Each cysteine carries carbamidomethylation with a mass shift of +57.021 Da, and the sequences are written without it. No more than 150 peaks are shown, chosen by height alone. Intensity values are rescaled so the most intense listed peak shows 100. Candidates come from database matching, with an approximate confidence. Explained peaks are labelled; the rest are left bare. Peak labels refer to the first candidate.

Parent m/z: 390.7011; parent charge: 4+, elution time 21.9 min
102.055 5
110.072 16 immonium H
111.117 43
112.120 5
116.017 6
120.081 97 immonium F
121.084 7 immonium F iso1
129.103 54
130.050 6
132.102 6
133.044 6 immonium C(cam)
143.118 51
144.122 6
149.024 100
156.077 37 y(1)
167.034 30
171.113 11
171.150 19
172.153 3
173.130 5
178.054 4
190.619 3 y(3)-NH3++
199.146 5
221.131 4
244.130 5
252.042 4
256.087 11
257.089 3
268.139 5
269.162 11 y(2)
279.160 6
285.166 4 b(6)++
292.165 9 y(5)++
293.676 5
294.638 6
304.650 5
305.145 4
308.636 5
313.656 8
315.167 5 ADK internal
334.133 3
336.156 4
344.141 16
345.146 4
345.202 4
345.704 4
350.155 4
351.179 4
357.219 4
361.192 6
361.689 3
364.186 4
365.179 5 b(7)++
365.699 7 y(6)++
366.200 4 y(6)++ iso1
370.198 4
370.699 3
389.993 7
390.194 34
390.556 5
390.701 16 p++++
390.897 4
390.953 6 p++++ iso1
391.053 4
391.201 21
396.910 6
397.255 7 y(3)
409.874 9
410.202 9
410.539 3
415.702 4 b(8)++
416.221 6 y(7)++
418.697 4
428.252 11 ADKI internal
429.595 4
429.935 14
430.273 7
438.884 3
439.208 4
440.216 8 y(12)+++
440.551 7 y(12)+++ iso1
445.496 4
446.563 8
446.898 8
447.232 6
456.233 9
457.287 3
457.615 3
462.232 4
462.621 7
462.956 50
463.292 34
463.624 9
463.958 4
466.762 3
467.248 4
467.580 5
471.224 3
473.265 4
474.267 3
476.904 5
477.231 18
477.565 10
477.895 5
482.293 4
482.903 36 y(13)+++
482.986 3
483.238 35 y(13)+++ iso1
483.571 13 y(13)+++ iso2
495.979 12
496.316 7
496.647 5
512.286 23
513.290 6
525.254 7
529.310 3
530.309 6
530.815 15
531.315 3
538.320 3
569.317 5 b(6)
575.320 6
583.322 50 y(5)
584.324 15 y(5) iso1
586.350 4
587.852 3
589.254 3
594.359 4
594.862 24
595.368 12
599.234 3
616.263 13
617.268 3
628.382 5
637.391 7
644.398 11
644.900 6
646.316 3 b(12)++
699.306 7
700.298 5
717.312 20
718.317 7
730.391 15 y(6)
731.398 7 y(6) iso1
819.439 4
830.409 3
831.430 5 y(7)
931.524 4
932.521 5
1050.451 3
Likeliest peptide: IQRGGGCTFADKIH
Probability: 0.99
Next best: none
Elemental formula: C66H106N22O20S | Calculated mass: 1558.7674 Da | Error: +5.0 ppm | Intensity explained: 29% | Cleavages seen: 9 of 13 | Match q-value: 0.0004

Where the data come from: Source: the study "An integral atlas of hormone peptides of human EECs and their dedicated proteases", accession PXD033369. Sample from Homo sapiens. Conditions of this sample: genotype: wild type. The peptides were not produced by a protease digestion step. Instrument used: Orbitrap Exploris 480.